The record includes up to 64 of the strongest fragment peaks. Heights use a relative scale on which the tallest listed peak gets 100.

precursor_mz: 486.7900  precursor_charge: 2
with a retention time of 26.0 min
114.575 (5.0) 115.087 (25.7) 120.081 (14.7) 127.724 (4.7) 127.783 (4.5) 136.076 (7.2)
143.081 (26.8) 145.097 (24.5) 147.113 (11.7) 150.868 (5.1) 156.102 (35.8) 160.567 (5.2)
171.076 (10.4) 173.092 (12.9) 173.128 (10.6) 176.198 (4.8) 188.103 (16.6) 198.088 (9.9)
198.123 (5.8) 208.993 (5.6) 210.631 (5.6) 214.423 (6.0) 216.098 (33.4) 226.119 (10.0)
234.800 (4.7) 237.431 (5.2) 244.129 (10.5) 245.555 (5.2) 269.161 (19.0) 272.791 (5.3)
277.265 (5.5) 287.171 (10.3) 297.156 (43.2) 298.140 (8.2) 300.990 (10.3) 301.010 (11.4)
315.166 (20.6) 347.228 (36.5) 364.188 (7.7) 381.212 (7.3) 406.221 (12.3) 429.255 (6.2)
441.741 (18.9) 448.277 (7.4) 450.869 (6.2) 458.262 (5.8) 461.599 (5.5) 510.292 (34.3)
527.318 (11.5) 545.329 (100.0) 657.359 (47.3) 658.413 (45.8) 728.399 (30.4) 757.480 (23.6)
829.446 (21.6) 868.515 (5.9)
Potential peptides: {"NTVIPTK[Lactyl]K": "fair, 80%", "NTVIPTKK[Lactyl]": "speculative, 10%"}
The site of the modification is ambiguous.
Precursor neutral mass: 971.565 Da
Peak identities (best match):
- y1, 147.113
- a2, 188.103
- b2-H2O, 198.088
- b2, 216.098
- a3, 287.171
- b3-H2O, 297.156
- b3-NH3, 298.140
- b3, 315.166
- y2, 347.228
- y3, 448.277
- y4-H2O, 527.318
- y4, 545.329
- y5, 658.413
- y6, 757.480

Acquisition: The origin of the sample is Frankliniella sp. BIOUG14947-G11. Whole thrips ground in liquid nitrogen, urea lysis, TCA precipitation, trypsin digestion, anti-L-lactyllysine antibody immunoaffinity enrichment; nanoLC reversed-phase C18, 60 min gradient, Orbitrap data-dependent MS/MS (HCD). Recorded for this sample: material: whole insect; extract: anti-lactyllysine immunoaffinity enrichment. Protease: trypsin. Spectra were recorded on Q Exactive HF using HCD fragmentation.